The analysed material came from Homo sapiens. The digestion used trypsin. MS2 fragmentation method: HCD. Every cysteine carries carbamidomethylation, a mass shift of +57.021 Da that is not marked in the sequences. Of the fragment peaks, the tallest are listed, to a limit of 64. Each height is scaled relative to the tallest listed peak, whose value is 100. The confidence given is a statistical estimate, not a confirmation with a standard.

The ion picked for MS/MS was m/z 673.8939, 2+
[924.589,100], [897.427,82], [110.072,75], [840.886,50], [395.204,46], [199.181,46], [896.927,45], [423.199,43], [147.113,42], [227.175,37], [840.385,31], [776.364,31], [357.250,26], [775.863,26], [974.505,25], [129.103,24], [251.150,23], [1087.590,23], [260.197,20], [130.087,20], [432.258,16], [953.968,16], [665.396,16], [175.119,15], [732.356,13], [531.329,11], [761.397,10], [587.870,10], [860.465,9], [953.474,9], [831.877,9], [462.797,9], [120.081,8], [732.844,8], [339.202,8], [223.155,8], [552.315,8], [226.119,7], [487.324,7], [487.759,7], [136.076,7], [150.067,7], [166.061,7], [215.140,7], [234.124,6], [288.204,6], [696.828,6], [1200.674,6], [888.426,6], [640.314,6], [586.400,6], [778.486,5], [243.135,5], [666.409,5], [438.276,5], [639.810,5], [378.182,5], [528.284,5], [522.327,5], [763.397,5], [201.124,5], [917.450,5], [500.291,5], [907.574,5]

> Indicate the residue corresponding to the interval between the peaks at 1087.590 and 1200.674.
That is a gap of 113.084, so it matches leucine or isoleucine (L/I) (residue mass 113.084).

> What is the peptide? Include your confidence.
1. GDLHPQIVNLLK (confidence 0.99)

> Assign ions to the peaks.
  924.589 y8
  110.072 imm(H)
  395.204 a4
  423.199 b4
  147.113 y1
  974.505 b9
  129.103 y1-18
  1087.590 b10
  260.197 y2
  130.087 y1-17
  665.396 int(PQIVNL)
  531.329 y9^2+
  761.397 b7
  587.870 y10^2+
  860.465 b8
  462.797 y8^2+
  339.202 int(PQI)
  552.315 int(PQIVN)
  487.324 y4
  487.759 b9^2+
  1200.674 b11